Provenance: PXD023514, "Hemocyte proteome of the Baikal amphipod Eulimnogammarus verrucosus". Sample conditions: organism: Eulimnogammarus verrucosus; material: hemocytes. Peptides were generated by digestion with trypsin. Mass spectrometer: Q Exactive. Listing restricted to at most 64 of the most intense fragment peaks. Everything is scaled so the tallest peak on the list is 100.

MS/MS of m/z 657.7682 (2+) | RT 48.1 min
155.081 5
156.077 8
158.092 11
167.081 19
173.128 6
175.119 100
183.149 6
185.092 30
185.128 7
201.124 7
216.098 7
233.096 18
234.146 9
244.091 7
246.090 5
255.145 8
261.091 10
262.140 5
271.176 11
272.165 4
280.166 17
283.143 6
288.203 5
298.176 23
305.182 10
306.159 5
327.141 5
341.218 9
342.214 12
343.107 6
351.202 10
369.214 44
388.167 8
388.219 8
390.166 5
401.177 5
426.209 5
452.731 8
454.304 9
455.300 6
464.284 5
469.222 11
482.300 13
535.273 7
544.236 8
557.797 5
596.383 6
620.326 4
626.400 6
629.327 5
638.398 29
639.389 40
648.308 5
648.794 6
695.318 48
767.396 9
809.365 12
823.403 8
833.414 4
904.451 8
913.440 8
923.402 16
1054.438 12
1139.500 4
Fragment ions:
mz,ion
175.119,y1 +R
306.159,y2 +M
469.222,y3 +Y
695.318,y5 +PE
809.365,y6 +N
923.402,y7 +N
1054.438,y8 +M
261.091,b2 +EM
158.092,y1-NH3
233.096,a2
390.166,int(PEY)
Match: EMMNNPEYMR (confidence 99%)
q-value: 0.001
Neutral mass: 1313.522 Da